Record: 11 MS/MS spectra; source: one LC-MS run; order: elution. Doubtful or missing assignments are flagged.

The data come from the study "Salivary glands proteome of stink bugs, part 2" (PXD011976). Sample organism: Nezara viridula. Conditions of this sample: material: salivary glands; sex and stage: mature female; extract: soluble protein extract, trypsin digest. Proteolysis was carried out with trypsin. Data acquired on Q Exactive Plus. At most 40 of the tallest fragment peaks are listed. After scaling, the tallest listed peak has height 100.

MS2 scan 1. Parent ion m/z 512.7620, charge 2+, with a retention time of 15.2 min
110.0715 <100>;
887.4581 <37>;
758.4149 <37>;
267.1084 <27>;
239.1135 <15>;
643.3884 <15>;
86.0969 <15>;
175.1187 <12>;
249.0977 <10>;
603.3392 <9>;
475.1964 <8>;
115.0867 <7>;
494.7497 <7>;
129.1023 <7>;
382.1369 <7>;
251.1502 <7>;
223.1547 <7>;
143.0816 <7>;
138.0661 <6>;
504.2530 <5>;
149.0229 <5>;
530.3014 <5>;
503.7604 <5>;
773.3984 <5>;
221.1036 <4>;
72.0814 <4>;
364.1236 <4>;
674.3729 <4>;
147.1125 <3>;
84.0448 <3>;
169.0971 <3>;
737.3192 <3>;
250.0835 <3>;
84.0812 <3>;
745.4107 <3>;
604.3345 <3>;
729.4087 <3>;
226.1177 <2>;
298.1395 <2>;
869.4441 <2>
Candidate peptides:
* HEDLNQLR (99%)
Molecular formula: C42H69N15O15
Labelled peaks: 84.0448 -> E-H2O immonium, 86.0969 -> L/I immonium, 110.0715 -> H immonium, 175.1187 -> y1, 239.1135 -> a2, 249.0977 -> b2-H2O, 267.1084 -> b2, 364.1236 -> b3-H2O, 382.1369 -> b3, 503.7604 -> precursor-H2O^2, 504.2530 -> precursor-NH3^2, 530.3014 -> y4, 643.3884 -> y5, 737.3192 -> b6, 758.4149 -> y6, 869.4441 -> y7-H2O, 887.4581 -> y7

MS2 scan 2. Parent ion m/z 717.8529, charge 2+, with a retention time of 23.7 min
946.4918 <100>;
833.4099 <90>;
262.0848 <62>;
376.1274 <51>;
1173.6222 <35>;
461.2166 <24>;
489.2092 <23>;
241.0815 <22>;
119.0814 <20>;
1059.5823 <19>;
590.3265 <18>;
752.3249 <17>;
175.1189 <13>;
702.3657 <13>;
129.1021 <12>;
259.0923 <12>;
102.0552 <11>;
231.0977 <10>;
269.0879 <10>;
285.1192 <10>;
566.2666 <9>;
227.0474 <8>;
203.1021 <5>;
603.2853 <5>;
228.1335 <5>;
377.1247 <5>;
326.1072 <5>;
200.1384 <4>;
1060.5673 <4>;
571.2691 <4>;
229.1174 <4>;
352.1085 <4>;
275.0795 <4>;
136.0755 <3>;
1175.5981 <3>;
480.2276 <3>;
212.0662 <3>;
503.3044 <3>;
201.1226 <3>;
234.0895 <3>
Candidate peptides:
* TC(cam)NILN(deam)QSQSIR (95%)
Molecular formula: C57H99N19O22S
Labelled peaks: 175.1189 -> y1, 200.1384 -> internal NI-CO, 201.1226 -> internal SI, 228.1335 -> internal NI, 229.1174 -> internal LN(deam), 234.0895 -> a2, 262.0848 -> b2, 275.0795 -> internal C(cam)N, 376.1274 -> b3, 461.2166 -> a4, 489.2092 -> b4, 590.3265 -> y5, 833.4099 -> y7, 946.4918 -> y8, 1059.5823 -> y9, 1173.6222 -> y10

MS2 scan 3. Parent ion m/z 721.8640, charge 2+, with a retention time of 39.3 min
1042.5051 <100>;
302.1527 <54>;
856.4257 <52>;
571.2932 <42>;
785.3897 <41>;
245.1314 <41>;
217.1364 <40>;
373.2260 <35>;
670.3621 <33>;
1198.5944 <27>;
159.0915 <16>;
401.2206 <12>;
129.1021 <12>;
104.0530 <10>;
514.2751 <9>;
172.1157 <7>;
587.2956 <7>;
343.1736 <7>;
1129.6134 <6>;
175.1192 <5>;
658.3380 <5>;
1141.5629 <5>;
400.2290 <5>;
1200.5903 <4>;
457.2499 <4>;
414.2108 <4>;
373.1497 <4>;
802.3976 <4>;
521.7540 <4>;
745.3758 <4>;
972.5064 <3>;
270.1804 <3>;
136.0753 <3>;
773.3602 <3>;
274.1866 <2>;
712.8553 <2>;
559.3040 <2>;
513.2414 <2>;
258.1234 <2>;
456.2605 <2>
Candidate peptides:
* MLGVWADVGGGGPAR (99%)
Molecular formula: C63H99N19O18S
Labelled peaks: 104.0530 -> M immonium, 159.0915 -> W immonium, 175.1192 -> y1, 217.1364 -> a2, 245.1314 -> b2, 258.1234 -> internal WA, 270.1804 -> internal LGV, 302.1527 -> b3, 343.1736 -> internal GVW, 373.1497 -> internal WAD, 373.2260 -> a4, 400.2290 -> y4, 401.2206 -> b4, 414.2108 -> internal GVWA, 456.2605 -> internal LGVW, 457.2499 -> y5, 513.2414 -> y11-NH3^2, 514.2751 -> y6, 521.7540 -> y11^2, 559.3040 -> a5, 571.2932 -> y7, 587.2956 -> b5, 658.3380 -> b6, 670.3621 -> y8, 712.8553 -> precursor-H2O^2, 773.3602 -> b7, 785.3897 -> y9, 856.4257 -> y10, 1042.5051 -> y11, 1141.5629 -> y12, 1198.5944 -> y13

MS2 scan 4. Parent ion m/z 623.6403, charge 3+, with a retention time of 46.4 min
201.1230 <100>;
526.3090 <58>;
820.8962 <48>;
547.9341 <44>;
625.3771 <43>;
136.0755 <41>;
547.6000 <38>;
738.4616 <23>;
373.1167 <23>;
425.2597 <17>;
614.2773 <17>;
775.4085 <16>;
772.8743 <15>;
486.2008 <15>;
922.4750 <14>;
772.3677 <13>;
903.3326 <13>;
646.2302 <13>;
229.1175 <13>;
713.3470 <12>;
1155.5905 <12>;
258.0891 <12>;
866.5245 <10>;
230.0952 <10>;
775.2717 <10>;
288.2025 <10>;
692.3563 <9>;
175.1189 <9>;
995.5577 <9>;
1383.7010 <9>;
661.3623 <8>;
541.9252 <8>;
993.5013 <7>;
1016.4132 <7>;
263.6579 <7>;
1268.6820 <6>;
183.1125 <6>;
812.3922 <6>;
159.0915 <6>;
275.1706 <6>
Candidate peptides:
* DLPC(cam)DLC(cam)EQLVTHLR (99%)
Molecular formula: C78H129N23O26S2
Labelled peaks: 175.1189 -> y1, 201.1230 -> a2, 229.1175 -> b2, 230.0952 -> internal PC(cam)-CO, 258.0891 -> internal PC(cam), 263.6579 -> y4^2, 288.2025 -> y2, 373.1167 -> internal PC(cam)D, 425.2597 -> y3, 486.2008 -> b4, 526.3090 -> y4, 547.6000 -> y13^3, 547.9341 -> y13^3 iso1, 625.3771 -> y5, 646.2302 -> internal PC(cam)DLC(cam), 692.3563 -> y11^2, 738.4616 -> y6, 772.3677 -> y12^2, 772.8743 -> y12^2 iso1, 775.2717 -> internal PC(cam)DLC(cam)E, 820.8962 -> y13^2, 866.5245 -> y7, 995.5577 -> y8, 1155.5905 -> y9, 1268.6820 -> y10, 1383.7010 -> y11

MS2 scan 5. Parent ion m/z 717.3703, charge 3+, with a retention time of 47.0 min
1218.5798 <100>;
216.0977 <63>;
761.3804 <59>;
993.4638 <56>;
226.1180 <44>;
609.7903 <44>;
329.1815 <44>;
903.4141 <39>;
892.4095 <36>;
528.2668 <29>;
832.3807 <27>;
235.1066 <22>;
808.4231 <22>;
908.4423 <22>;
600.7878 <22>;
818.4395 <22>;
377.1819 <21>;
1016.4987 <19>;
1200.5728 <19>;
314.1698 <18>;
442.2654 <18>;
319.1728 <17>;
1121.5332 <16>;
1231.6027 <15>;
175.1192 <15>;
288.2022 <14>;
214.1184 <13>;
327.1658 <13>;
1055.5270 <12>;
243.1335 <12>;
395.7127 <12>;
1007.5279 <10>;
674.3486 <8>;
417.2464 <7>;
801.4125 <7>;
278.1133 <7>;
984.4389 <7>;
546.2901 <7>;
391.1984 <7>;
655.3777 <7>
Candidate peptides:
* TNLIVNYLPQTMSQEEIR isolated at M+1 (99%)
Molecular formula: C93H153N25O31S
Labelled peaks: 175.1192 -> y1, 214.1184 -> internal VN, 216.0977 -> b2, 226.1180 -> internal PQ, 243.1335 -> internal EI, 278.1133 -> internal NY, 288.2022 -> y2, 327.1658 -> internal PQT, 329.1815 -> b3, 377.1819 -> internal VNY, 391.1984 -> internal NYL, 417.2464 -> y3, 442.2654 -> b4, 546.2901 -> y4, 600.7878 -> y10-H2O^2, 609.7903 -> y10^2, 655.3777 -> b6, 674.3486 -> y5, 761.3804 -> y6, 801.4125 -> b7-NH3, 818.4395 -> b7, 892.4095 -> y7, 993.4638 -> y8, 1121.5332 -> y9, 1200.5728 -> y10-H2O, 1218.5798 -> y10

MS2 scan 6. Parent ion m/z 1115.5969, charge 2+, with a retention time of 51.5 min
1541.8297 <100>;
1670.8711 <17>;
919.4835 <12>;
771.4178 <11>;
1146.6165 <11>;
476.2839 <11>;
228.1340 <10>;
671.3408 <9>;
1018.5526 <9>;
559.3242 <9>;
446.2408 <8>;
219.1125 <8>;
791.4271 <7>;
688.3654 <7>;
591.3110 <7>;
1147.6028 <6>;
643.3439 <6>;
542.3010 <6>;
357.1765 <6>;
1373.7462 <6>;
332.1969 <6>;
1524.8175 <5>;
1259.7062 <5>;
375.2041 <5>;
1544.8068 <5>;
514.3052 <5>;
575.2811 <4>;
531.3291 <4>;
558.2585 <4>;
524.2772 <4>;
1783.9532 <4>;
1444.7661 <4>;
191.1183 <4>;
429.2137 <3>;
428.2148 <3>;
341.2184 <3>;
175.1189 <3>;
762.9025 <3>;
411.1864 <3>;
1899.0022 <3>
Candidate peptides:
* AFLNLEPANLQVQSLDSTIR isolated at M+1 (99%)
Molecular formula: C98H161N27O32
Labelled peaks: 175.1189 -> y1, 191.1183 -> a2, 219.1125 -> b2, 228.1340 -> internal LN, 332.1969 -> b3, 341.2184 -> internal LNL, 357.1765 -> internal NLE, 375.2041 -> internal FLN, 429.2137 -> b4-NH3, 446.2408 -> b4, 476.2839 -> y4, 531.3291 -> a5, 542.3010 -> b5-NH3, 559.3242 -> b5, 591.3110 -> y5, 671.3408 -> b6-NH3, 688.3654 -> b6, 762.9025 -> y14-NH3^2, 771.4178 -> y14^2, 791.4271 -> y7, 919.4835 -> y8, 1018.5526 -> y9, 1146.6165 -> y10, 1259.7062 -> y11, 1373.7462 -> y12, 1444.7661 -> y13, 1541.8297 -> y14, 1670.8711 -> y15, 1783.9532 -> y16

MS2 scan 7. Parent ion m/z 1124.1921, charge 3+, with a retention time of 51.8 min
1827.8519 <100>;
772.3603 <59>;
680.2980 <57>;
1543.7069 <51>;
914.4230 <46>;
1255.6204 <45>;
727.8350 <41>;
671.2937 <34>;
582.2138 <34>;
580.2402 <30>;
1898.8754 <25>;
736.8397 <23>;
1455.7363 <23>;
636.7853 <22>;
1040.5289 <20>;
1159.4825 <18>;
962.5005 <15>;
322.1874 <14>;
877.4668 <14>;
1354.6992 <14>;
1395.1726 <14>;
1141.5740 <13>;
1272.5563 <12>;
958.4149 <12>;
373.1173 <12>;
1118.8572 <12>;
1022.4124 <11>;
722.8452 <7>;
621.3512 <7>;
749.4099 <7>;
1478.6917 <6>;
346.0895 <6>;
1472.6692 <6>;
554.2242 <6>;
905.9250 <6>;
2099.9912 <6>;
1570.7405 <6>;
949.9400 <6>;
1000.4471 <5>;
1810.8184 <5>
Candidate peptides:
* C(pyrocam)MAVHPQSQHLSLAPC(cam)DTVNTYQQWIFR (70%)
* something unlisted (30%)
Labelled peaks: 322.1874 -> y2, 346.0895 -> b3, 373.1173 -> internal PC(cam)D, 554.2242 -> a5, 580.2402 -> b10^2, 582.2138 -> b5, 621.3512 -> y4, 636.7853 -> b11^2, 671.2937 -> b12-H2O^2, 680.2980 -> b12^2, 727.8350 -> b13-H2O^2, 736.8397 -> b13^2, 749.4099 -> y5, 772.3603 -> b14^2, 877.4668 -> y6, 905.9250 -> y14-NH3^2, 914.4230 -> y14^2, 949.9400 -> y15^2, 958.4149 -> b17^2, 1022.4124 -> b9, 1040.5289 -> y7, 1141.5740 -> y8, 1159.4825 -> b10, 1255.6204 -> y9, 1272.5563 -> b11, 1354.6992 -> y10, 1395.1726 -> y23^2, 1455.7363 -> y11, 1472.6692 -> b13, 1543.7069 -> b14, 1570.7405 -> y12, 1810.8184 -> y14-NH3, 1827.8519 -> y14, 1898.8754 -> y15

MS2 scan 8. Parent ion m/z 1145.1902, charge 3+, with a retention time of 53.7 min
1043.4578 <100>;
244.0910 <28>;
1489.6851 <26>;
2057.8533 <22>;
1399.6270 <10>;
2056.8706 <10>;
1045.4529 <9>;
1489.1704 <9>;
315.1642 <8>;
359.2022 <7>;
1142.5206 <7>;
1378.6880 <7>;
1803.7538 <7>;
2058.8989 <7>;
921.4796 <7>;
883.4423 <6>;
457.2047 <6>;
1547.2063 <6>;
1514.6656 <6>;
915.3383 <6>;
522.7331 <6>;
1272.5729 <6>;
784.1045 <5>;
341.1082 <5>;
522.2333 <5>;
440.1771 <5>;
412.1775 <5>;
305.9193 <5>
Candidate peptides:
* AGDVNPIDIMTHLPGVC(cam)EDQEVPYC(cam)YTPSR (90%)
Molecular formula: C147H225N39O50S3
Labelled peaks: 244.0910 -> b3, 359.2022 -> y3, 440.1771 -> b5-NH3, 457.2047 -> b5, 522.2333 -> y8^2, 522.7331 -> y8^2 iso1, 1043.4578 -> y8, 1142.5206 -> y9, 1399.6270 -> y11, 1489.1704 -> y25^2, 1514.6656 -> y12, 1803.7538 -> y14, 2056.8706 -> y17

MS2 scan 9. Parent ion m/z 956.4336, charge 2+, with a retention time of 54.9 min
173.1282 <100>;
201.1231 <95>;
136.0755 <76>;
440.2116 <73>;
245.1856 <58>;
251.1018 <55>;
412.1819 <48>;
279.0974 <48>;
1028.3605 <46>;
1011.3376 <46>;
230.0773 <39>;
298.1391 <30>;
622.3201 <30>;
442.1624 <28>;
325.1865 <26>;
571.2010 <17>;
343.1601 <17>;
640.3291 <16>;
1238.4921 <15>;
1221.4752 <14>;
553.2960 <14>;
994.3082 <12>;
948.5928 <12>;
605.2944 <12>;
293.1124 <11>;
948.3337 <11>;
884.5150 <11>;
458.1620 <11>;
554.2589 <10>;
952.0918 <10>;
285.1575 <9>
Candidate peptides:
* DYYENNDNPINDISIL (90%)
Molecular formula: C83H122N20O32
Labelled peaks: 136.0755 -> Y immonium, 173.1282 -> internal IS-CO, 201.1231 -> internal IS, 230.0773 -> internal ND, 245.1856 -> y2, 251.1018 -> a2, 279.0974 -> b2, 293.1124 -> internal YE, 325.1865 -> internal NPI, 343.1601 -> internal IND, 440.2116 -> internal DNPI, 442.1624 -> b3, 458.1620 -> internal NNDN, 553.2960 -> internal PINDI, 571.2010 -> b4, 640.3291 -> internal PINDIS, 884.5150 -> y8, 1011.3376 -> b8-NH3, 1028.3605 -> b8, 1221.4752 -> b10-NH3, 1238.4921 -> b10

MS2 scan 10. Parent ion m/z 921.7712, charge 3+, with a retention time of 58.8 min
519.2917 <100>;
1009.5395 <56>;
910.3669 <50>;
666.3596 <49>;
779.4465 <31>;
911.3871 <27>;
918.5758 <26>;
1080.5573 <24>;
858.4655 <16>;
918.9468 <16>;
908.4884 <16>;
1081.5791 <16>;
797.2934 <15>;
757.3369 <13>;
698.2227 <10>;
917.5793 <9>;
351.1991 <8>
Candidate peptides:
* FGDSC(cam)MVLP(ox)TLSDNEATELFPAGFK isolated at M+1 (50%)
* FGDSC(cam)M(ox)VLPTLSDNEATELFPAGFK isolated at M+1 (40%)
Labelled peaks, taking the likeliest candidate: 351.1991 -> y3, 519.2917 -> y5, 666.3596 -> y6, 698.2227 -> b6, 779.4465 -> y7, 797.2934 -> b7, 908.4884 -> y8, 910.3669 -> b8, 1009.5395 -> y9, 1080.5573 -> y10

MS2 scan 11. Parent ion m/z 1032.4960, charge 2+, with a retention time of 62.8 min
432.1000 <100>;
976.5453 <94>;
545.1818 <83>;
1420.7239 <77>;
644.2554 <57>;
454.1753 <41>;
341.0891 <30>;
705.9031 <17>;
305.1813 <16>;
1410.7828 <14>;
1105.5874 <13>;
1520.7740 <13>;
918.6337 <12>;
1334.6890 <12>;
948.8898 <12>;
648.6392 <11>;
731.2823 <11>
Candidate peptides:
* C(pyrocam)GAC(cam)LVSDLEPITNFVASK (40%)
* something unlisted (60%)
Labelled peaks: 305.1813 -> y3, 432.1000 -> b4, 545.1818 -> b5, 644.2554 -> b6, 731.2823 -> b7, 976.5453 -> y9, 1105.5874 -> y10, 1420.7239 -> y13